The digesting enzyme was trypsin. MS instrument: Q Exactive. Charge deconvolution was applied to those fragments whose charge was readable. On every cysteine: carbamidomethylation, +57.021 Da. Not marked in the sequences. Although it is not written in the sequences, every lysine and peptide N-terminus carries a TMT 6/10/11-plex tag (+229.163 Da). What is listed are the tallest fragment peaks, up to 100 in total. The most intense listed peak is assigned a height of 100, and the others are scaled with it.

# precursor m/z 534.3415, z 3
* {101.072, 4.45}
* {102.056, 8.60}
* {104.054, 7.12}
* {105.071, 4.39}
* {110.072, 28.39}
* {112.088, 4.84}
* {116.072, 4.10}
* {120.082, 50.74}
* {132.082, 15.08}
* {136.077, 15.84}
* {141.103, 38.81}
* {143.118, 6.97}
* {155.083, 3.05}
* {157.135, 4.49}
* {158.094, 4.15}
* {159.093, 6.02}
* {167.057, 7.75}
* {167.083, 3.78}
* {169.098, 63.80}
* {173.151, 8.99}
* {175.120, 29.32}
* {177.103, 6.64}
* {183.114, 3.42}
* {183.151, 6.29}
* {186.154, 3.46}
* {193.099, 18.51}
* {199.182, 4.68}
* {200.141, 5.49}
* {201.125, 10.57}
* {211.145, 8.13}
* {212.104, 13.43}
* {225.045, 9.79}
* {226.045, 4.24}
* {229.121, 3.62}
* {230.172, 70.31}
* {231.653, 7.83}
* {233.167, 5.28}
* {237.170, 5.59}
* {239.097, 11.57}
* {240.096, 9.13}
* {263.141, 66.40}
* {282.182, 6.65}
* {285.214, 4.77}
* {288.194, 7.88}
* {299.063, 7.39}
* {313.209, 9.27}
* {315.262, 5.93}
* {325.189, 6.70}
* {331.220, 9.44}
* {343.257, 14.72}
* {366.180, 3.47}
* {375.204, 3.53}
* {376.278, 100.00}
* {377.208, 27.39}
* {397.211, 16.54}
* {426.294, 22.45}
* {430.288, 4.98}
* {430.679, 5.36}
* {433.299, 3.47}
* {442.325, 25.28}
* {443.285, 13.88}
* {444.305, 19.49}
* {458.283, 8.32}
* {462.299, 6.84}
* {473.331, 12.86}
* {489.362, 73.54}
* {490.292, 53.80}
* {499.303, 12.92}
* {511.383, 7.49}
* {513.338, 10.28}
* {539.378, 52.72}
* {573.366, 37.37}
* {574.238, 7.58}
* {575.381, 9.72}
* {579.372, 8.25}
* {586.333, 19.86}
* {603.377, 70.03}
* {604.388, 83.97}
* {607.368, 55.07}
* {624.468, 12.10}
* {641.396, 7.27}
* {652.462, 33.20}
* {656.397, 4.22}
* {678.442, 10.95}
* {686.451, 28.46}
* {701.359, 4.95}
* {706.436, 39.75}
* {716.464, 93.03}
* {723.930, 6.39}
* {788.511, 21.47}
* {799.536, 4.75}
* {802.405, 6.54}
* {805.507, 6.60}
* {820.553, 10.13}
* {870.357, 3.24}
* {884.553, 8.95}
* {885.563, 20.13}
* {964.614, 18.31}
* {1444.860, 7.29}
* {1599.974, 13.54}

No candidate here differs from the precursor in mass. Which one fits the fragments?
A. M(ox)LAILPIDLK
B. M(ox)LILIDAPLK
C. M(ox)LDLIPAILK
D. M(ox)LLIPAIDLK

D, peptide M(ox)LLIPAIDLK. Totals of matched b and y ions: 6 for A, 8 for B, 4 for C and 11 for D.

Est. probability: 0.99
Fragment annotation: 104.054 -> immonium M, 230.172 -> tag ion, 282.182 -> IPA internal, 376.278 -> y1, 377.208 -> b1, 397.211 -> PAID internal, 426.294 -> b2-CH4SO, 443.285 -> y6++, 462.299 -> a2, 489.362 -> y2, 490.292 -> b2, 539.378 -> b3-CH4SO, 575.381 -> a3, 603.377 -> b3, 604.388 -> y3, 652.462 -> b4-CH4SO, 716.464 -> b4, 788.511 -> y5, 820.553 -> b6-CH4SO, 884.553 -> b6, 885.563 -> y6